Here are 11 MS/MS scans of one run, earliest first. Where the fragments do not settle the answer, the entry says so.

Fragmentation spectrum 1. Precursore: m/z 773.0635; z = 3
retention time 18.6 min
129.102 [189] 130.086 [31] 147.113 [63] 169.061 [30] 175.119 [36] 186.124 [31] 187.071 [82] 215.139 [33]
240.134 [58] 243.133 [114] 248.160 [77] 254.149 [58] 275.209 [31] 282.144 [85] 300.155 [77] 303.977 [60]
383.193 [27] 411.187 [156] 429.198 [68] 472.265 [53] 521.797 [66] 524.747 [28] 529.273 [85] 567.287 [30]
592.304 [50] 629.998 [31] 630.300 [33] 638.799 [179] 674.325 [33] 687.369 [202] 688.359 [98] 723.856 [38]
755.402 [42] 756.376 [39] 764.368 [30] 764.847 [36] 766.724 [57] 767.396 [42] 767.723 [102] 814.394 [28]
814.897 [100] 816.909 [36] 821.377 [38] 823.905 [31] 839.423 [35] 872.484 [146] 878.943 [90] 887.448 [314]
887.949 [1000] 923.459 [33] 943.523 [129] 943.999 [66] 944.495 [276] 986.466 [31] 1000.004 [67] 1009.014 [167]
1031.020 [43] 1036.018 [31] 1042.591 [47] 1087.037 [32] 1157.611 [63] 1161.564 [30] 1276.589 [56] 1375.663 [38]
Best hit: ELADLPQNKSSQESIVC[+57.0215]ELR with an M+1 precursor (prob. 80%)
Assignments: 887.949 [y15(2+)] | 944.495 [y16(2+)] | 411.187 [b4-18] | 243.133 [b2] | 878.943 [y15-18(2+)] | 300.155 [LAD internal] | 429.198 [b4] | 766.724 [prec-18(3+)] | 592.304 [b11(2+)] | 767.396 [b7] | 175.119 [y1] | 839.423 [y14(2+)] | 215.139 [a2] | 764.368 [b14(2+)] | 567.287 [y9(2+)]

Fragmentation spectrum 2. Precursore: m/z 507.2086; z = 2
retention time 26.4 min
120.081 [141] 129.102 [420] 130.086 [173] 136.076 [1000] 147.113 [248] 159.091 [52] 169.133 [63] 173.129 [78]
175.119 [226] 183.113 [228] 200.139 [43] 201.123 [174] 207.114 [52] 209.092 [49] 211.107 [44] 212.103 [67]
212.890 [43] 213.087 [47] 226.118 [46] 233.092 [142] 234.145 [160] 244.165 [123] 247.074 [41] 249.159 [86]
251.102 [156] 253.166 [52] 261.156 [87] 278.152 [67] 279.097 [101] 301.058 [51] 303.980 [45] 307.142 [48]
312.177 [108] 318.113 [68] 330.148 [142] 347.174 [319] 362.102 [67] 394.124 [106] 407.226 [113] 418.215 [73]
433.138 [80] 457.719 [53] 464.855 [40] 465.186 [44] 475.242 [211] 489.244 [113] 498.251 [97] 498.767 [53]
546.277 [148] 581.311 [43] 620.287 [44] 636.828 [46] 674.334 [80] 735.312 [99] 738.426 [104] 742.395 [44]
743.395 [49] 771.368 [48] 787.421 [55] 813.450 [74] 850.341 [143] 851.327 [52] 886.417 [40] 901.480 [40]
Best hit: YDDMAS[-18.0106]AMK (prob. 85%)
Assignments: 136.076 [Imm-Y] | 129.102 [y1-18] | 147.113 [y1] | 130.086 [y1-17] | 251.102 [a2] | 850.341 [y8] | 489.244 [y5] | 394.124 [b3] | 279.097 [b2] | 735.312 [y7] | 433.138 [DDMA internal] | 418.215 [y4] | 318.113 [DMA internal] | 212.103 [AS[-18.0106]A internal] | 362.102 [DDM internal] | 278.152 [y2] | 620.287 [y6]

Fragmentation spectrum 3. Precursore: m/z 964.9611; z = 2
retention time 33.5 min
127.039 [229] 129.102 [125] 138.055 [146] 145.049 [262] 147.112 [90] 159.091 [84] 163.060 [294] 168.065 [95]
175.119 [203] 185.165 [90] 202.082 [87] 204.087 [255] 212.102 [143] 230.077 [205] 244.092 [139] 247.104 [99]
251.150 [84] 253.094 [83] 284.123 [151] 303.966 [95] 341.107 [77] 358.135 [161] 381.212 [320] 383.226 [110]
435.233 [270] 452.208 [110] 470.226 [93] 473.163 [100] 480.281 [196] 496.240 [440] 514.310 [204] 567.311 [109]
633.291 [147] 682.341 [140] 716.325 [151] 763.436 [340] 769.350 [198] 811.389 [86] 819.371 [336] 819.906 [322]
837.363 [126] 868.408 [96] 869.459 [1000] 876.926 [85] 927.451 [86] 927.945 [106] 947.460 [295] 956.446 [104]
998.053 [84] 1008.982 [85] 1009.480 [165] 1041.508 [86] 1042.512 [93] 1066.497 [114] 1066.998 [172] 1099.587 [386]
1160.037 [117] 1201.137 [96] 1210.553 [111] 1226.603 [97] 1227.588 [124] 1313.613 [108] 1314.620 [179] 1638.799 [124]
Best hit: HDWHQ[+0.9840]TGGEVTISVYAK (prob. 55%)
Assignments: 763.436 [y7-18] | 381.212 [y3] | 480.281 [y4] | 716.325 [b13-18(2+)] | 129.102 [y1-18] | 567.311 [y5] | 956.446 [prec-17(2+)] | 147.112 [y1] | 159.091 [Imm-W] | 253.094 [b2]

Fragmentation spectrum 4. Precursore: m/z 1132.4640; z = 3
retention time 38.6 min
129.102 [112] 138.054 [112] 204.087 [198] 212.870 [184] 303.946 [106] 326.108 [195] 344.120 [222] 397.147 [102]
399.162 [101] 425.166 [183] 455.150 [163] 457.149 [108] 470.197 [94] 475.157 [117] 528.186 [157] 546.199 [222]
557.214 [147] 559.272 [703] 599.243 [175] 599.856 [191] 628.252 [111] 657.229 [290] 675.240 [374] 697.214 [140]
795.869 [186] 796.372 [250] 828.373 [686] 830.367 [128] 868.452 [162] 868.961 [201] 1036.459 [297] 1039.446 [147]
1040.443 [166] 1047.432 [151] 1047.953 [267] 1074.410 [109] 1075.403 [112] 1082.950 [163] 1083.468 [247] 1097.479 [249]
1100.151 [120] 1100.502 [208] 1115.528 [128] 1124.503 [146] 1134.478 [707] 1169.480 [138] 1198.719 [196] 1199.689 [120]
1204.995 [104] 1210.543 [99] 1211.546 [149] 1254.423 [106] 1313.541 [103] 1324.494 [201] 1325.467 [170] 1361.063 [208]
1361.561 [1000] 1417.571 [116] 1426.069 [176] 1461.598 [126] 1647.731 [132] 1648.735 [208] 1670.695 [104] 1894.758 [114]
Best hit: GGGGDMAEPSEAGDAPPDDGPPGELGPDGPDGPEEK with a sodium ion in place of a proton (+21.982 Da) (unlocalised) (prob. 40%)
Assignments: 559.272 [y5] | 828.373 [y8] | 675.240 [b8] | 1036.459 [y21(2+)] | 657.229 [b8-18] | 796.372 [y16(2+) 13C] | 1097.479 [y11] | 546.199 [b7] | 344.120 [b5] | 1648.735 [y17 13C] | 1361.063 [y28(2+)] | 1324.494 [b15] | 326.108 [b5-18] | 795.869 [y16(2+)] | 425.166 [PPDD internal] | 1040.443 [y10] | 528.186 [b7-18] | 1647.731 [y17] | 475.157 [b6] | 129.102 [y1-18] | 457.149 [b6-18] | 1210.543 [y12]

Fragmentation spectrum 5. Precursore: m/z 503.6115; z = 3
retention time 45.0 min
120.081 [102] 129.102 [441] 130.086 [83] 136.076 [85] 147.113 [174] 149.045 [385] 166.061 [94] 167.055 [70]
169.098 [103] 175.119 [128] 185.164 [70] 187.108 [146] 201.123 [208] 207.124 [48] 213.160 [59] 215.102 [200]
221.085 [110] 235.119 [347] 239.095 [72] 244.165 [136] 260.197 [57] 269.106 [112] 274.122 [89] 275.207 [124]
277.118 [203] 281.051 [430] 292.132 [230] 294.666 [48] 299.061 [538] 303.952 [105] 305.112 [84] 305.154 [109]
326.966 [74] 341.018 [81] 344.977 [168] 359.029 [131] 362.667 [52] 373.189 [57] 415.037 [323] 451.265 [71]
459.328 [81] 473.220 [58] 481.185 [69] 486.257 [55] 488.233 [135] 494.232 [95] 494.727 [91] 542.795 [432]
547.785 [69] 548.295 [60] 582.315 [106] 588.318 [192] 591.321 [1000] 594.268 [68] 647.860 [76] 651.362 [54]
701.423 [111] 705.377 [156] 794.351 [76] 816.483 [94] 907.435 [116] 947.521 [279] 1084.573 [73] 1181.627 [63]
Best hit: VDIPHMDIEALKK (prob. 99%)
Assignments: 591.321 [y10(2+)] | 129.102 [y1-18] | 542.795 [y9(2+)] | 947.521 [y8] | 215.102 [b2] | 147.113 [y1] | 705.377 [y12(2+)] | 187.108 [a2] | 275.207 [y2] | 582.315 [y10-18(2+)] | 816.483 [y7] | 130.086 [y1-17] | 459.328 [y4] | 647.860 [y11(2+)] | 1084.573 [y9] | 481.185 [PHMD internal] | 594.268 [PHMDI internal] | 1181.627 [y10]

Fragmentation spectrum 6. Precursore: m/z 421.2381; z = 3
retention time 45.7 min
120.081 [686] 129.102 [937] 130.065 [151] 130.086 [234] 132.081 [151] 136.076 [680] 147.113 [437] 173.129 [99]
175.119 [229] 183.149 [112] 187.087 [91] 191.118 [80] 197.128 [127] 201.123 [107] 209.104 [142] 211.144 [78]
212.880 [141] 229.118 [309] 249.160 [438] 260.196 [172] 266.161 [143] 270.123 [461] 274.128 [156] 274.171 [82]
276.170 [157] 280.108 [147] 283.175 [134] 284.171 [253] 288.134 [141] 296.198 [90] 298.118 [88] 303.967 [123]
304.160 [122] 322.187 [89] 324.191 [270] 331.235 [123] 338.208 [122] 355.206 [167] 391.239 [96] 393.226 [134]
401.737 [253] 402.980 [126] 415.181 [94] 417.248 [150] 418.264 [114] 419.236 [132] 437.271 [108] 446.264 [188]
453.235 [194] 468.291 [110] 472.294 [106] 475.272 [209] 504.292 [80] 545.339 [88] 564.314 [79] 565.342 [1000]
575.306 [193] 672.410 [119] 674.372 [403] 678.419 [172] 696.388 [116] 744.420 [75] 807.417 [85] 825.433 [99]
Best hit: LQ[-17.0265]IVEMPLAHK (prob. 70%)
Assignments: 565.342 [y5] | 129.102 [y1-18] | 147.113 [y1] | 324.191 [Q[-17.0265]IV internal] | 284.171 [y2] | 130.086 [y1-17] | 453.235 [Q[-17.0265]IVE internal] | 355.206 [y3] | 266.161 [y2-18] | 283.175 [y5(2+)] | 419.236 [PLAH internal] | 197.128 [a2] | 338.208 [b3] | 696.388 [y6] | 468.291 [y4] | 437.271 [b4] | 825.433 [y7] | 322.187 [LAH internal] | 807.417 [y7-18]

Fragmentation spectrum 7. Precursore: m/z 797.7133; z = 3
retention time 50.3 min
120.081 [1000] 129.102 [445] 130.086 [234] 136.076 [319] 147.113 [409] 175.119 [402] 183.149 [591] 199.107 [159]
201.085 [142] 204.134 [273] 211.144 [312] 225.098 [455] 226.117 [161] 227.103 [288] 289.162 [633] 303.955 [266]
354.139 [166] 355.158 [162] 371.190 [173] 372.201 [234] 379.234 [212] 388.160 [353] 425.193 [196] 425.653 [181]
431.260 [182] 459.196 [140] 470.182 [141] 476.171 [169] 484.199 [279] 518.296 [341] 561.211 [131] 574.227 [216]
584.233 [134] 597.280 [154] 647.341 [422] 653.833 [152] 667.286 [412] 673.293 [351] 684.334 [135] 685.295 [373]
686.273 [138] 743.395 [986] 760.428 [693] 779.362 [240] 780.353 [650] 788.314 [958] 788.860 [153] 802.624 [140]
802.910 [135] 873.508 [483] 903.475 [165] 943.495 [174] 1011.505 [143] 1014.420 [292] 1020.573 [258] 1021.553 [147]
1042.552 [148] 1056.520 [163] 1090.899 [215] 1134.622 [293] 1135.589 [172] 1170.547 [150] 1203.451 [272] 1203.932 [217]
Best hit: SHYADVDPEN[+0.9840]QNFLLESNLGK (prob. 50%) or SHYADVDPENQN[+0.9840]FLLESNLGK (prob. 35%) or SHYADVDPENQNFLLESNLGK with an M+1 precursor (prob. 5%)
Assignments under the best match: 120.081 [Imm-F] | 743.395 [y7-17] | 788.314 [b7] | 760.428 [y7] | 873.508 [y8] | 225.098 [b2] | 129.102 [y1-18] | 647.341 [y6] | 147.113 [y1] | 388.160 [b3] | 673.293 [b6] | 518.296 [y5] | 136.076 [Imm-Y] | 1134.622 [y10] | 1014.420 [b9] | 227.103 [PE internal] | 204.134 [y2] | 1020.573 [y9] | 130.086 [y1-17] | 372.201 [y7-17(2+)] | 574.227 [b5] | 431.260 [y4] | 199.107 [PE-28 internal] | 459.196 [b4] | 686.273 [b12(2+)] | 584.233 [PEN[+0.9840]QN internal]

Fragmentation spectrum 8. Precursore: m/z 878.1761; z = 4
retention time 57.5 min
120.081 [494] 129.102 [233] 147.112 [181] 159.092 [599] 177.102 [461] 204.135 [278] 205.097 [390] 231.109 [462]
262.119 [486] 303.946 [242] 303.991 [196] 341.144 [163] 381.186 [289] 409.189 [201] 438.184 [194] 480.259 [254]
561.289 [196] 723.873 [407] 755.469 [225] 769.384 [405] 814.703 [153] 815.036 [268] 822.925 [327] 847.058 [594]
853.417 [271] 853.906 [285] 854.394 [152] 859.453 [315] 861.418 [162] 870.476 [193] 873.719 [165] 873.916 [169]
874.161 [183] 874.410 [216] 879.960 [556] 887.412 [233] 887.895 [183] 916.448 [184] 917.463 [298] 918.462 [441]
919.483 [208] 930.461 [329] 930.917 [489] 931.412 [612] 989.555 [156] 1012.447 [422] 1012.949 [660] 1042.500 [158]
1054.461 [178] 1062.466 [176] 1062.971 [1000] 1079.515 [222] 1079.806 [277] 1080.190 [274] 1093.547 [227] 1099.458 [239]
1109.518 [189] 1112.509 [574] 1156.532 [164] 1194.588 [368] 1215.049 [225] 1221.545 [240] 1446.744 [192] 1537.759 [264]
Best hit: WSGPLSLQEVDEQPQHPLHVTYAGAAVDELGK and a potassium ion in place of a proton (+37.956 Da), position not fixed by the fragments (prob. 40%)
Assignments: 159.092 [Imm-W] | 1194.588 [y12] | 859.453 [y9] | 204.135 [y2] | 129.102 [y1-18] | 1093.547 [y11] | 1079.515 [y30(3+)] | 874.410 [prec-17(4+) 13C2] | 561.289 [y5] | 874.161 [prec-17(4+) 13C] | 147.112 [y1] | 873.916 [prec-17(4+)]

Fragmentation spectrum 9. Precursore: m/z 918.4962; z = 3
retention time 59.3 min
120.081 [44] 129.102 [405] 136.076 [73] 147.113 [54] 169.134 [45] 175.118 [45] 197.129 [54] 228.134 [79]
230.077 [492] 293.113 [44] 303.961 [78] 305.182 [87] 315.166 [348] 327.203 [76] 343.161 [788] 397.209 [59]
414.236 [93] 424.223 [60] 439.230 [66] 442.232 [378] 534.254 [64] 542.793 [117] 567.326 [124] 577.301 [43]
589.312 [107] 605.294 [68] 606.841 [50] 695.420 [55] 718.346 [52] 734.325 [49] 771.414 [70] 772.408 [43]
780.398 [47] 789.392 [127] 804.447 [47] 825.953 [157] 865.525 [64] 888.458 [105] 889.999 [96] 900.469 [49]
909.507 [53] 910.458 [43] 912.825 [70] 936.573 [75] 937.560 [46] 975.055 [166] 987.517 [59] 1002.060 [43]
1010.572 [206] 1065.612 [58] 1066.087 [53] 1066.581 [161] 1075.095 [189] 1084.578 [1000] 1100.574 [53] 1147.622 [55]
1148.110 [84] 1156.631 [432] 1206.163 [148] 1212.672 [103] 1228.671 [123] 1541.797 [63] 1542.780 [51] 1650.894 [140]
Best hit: DGGLVYEAGLKPNNLKPVVAEFHGTK (prob. 99%)
Assignments: 1084.578 [y10] | 343.161 [b4] | 230.077 [b3] | 1156.631 [b22(2+)] | 129.102 [y1-18] | 442.232 [b5] | 315.166 [a4] | 1010.572 [y19(2+)] | 1075.095 [y20(2+)] | 975.055 [y18(2+)] | 1066.581 [y10-18] | 825.953 [y15(2+)] | 1206.163 [y22(2+)] | 1650.894 [y15] | 789.392 [y7] | 567.326 [PNNLK internal] | 542.793 [y10(2+)] | 589.312 [y5] | 888.458 [y8] | 1212.672 [y11] | 889.999 [y16(2+)] | 414.236 [a5] | 305.182 [y3] | 1148.110 [b22-17(2+)] | 228.134 [NL internal] | 327.203 [GGLV internal] | 136.076 [Imm-Y] | 912.825 [prec-17(3+)] | 605.294 [b6] | 439.230 [PNNL internal] | 1541.797 [b15] | 424.223 [b5-18] | 987.517 [y9] | 1147.622 [b22-18(2+)] | 197.129 [PV internal] | 147.113 [y1] | 1066.087 [y20-18(2+)] | 718.346 [y6] | 606.841 [y11(2+)] | 169.134 [PV-28 internal] | 120.081 [Imm-F] | 293.113 [YE internal] | 1002.060 [y19-17(2+)] | 577.301 [a6]

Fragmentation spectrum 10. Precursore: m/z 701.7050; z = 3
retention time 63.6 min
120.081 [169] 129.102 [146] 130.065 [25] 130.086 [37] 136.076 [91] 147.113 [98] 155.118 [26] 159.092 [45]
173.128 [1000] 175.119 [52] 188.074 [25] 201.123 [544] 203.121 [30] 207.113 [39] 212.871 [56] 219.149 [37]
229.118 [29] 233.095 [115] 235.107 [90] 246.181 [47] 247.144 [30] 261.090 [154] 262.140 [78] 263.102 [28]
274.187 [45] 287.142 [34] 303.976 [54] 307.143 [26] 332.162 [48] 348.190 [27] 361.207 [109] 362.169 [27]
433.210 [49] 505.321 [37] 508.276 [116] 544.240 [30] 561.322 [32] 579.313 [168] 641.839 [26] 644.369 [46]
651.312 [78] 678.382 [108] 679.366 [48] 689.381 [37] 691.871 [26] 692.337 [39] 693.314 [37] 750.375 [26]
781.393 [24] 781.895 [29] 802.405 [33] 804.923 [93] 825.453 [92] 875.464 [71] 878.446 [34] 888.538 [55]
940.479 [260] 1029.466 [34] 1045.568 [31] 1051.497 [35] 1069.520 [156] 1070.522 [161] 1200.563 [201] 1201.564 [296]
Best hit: SLKLDMNPGTGIWQSIDVK with an M+1 precursor (prob. 98%)
Assignments: 173.128 [a2] | 201.123 [b2] | 129.102 [y1-18] | 361.207 [y3] | 147.113 [y1] | 875.464 [y7] | 246.181 [y2] | 159.092 [Imm-W] | 130.086 [y1-17] | 689.381 [y6] | 878.446 [y16-18(2+)] | 802.405 [b7] | 561.322 [y5] | 1045.568 [y9] | 641.839 [y12-18(2+)]

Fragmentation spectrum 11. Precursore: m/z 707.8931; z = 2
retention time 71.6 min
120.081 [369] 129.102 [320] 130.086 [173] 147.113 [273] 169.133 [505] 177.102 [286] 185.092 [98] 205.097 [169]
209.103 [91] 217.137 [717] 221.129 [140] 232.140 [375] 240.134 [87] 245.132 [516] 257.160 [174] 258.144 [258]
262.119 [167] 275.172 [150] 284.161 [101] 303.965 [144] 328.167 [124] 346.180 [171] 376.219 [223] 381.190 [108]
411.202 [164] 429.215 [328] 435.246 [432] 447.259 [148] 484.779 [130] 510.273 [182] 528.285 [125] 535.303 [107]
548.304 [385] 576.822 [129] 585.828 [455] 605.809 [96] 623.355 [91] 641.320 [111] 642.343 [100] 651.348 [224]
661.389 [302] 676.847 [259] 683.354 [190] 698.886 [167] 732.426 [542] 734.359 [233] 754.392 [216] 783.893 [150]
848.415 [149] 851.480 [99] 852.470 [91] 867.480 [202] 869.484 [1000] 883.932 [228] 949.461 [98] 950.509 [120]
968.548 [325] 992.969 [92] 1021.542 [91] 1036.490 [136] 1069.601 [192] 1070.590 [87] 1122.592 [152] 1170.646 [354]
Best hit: LMTTVHAITATQK (prob. 99%)
Assignments: 869.484 [y8] | 217.137 [a2] | 732.426 [y7] | 245.132 [b2] | 585.828 [y11(2+)] | 435.246 [y8(2+)] | 548.304 [y5] | 1170.646 [y11] | 429.215 [b4-18] | 968.548 [y9] | 129.102 [y1-18] | 661.389 [y6] | 147.113 [y1] | 258.144 [y2-17] | 651.348 [y12(2+)] | 376.219 [y3] | 754.392 [b7] | 867.480 [b8] | 1069.601 [y10] | 683.354 [b6] | 257.160 [y2-18] | 130.086 [y1-17] | 346.180 [b3] | 698.886 [prec-18(2+)] | 1122.592 [b11-18] | 275.172 [y2] | 447.259 [y4] | 484.779 [y9(2+)] | 576.822 [y11-18(2+)] | 528.285 [b5-18] | 328.167 [b3-18] | 950.509 [b9-18] | 535.303 [y10(2+)] | 642.343 [y12-18(2+)] | 851.480 [y8-18] | 1021.542 [b10-18] | 209.103 [HA internal]

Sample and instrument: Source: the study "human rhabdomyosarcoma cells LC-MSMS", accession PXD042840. Sample origin: Homo sapiens. Protein digestion was performed with trypsin. Spectra from Q Exactive HF, fragmentation method HCD.